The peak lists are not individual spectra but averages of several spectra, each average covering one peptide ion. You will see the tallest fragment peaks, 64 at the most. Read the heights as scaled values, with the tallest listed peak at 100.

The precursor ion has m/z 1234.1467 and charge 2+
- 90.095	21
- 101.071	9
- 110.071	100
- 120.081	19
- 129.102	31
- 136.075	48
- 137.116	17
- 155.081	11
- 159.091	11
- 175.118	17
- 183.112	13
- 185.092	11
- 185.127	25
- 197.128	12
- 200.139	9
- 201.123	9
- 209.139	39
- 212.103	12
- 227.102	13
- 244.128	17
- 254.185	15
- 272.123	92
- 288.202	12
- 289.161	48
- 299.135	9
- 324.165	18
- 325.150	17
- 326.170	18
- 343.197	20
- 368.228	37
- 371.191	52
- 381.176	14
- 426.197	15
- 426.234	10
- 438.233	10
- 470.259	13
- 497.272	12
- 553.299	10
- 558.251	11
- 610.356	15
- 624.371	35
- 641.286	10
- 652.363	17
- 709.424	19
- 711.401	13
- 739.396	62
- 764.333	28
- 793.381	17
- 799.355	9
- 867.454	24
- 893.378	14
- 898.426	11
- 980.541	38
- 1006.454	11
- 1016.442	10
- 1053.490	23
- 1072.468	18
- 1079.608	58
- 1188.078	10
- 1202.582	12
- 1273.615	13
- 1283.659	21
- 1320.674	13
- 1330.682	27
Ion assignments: 110.071 = immonium H, 244.128 = a3, 272.123 = b3, 324.165 = internal SVH, 343.197 = a4, 368.228 = y3, 371.191 = b4, 470.259 = b5, 558.251 = internal PSGTTN, 739.396 = y15-H2O^2+, 1283.659 = y13
Top candidate: GDVVVMVS[Carbamidomethyl]GALVPSGTTNTASVHVL, probability 0.60; alternatively something unlisted, probability 0.40

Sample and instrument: The specimen is from Escherichia coli. Fragmentation | HCD.